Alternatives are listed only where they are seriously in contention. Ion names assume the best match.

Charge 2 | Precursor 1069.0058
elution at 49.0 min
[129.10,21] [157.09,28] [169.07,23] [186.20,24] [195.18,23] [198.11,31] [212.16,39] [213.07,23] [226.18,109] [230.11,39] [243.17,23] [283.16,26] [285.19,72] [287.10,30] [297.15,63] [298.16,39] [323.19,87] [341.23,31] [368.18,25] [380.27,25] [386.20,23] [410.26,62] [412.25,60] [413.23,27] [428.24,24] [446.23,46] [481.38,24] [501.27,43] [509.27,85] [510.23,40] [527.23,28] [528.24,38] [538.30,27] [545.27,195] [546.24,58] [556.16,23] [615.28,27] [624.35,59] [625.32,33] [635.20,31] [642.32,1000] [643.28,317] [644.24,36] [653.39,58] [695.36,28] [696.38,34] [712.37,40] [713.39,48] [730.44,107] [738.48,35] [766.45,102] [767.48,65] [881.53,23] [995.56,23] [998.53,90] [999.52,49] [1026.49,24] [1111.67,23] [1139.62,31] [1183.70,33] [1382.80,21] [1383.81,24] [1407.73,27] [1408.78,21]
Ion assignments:
m/z 545.27: y5
m/z 642.32: y6 +P
m/z 998.53: y9 +KDL
m/z 1407.73: y13
m/z 157.09: b2 +VG
m/z 285.19: b3 +Q
m/z 386.20: b4 +T
m/z 501.27: b5 +D
m/z 615.28: b6 +N
m/z 730.44: b7 +D
m/z 1026.49: b10 +PQA
m/z 1139.62: b11 +I
m/z 1382.80: b13 +KD
m/z 527.23: y5-H2O
m/z 528.24: y5-NH3
m/z 624.35: y6-H2O
m/z 368.18: b4-H2O
m/z 712.37: b7-H2O
m/z 713.39: b7-NH3
m/z 129.10: a2
m/z 546.24: y5 M+1
m/z 643.28: y6 M+1
m/z 999.52: y9 M+1
m/z 1408.78: y13 M+1
Best match: VGQTDNDPQAIKDLPPQGED
How sure: near certain
Elemental formula: C89H141N25O36; Theoretical neutral mass: 2135.9971 Da; Explained intensity: 60%; Bond coverage: 11 of 19; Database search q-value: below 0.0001; Species: Mycolicibacterium smegmatis

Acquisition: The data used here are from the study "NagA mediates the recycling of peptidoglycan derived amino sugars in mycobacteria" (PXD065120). Sample from Mycolicibacterium smegmatis. Recorded for this sample: material: whole cells; medium: Middlebrook 7H9; time: mid-exponential phase (OD600 0.8); genotype: wild type. Protein digestion was performed with trypsin. Measurements were performed with Orbitrap Fusion as the instrument. The fragment scans are low resolution (about ±0.5 m/z).